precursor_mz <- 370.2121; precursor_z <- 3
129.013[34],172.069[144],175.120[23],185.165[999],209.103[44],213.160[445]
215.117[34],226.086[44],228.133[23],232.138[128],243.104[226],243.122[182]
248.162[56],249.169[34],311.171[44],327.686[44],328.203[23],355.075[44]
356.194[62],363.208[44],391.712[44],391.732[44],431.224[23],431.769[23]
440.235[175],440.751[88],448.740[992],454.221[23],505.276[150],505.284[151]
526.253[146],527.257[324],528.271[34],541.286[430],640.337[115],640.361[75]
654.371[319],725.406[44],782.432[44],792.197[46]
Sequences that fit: {"VINGAITAHGR": "very high, 99%"}
Modified residues: none | Precursor mass error: -0.4 ppm | Cleavages seen: 9 of 10 | Precursor neutral mass: 1107.614 Da | Order not shown by the fragments: A8-H9
Marked peaks:
172.07 internal NG
175.12 y1
185.17 a2
209.10 internal AH
213.16 b2
215.12 y2-NH3
228.13 internal IN
232.14 y2
327.69 y6^2
356.19 internal INGA
363.21 y7^2
391.71 y8^2
440.24 y4
448.74 y9^2
505.28 y10^2
541.29 y5
654.37 y6
725.41 y7
782.43 y8

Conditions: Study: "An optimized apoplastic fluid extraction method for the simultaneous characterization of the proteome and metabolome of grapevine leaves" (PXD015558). The sample material stems from Vitis vinifera. The study optimises a vacuum-infiltration-centrifugation method to extract apoplastic fluid from grapevine leaves for simultaneous proteome and metabolome profiling. Two cultivars, Trincadeira and Regent, were sampled from clonal plants. Proteins were fractionated by 1D gel and digested in-gel. Recorded for this sample: material: leaf apoplastic fluid; extract: apoplastic proteins, methanol/ammonium acetate precipitated, in-gel trypsin digest. Peptides were generated by digestion with trypsin. MS instrument: TripleTOF 6600.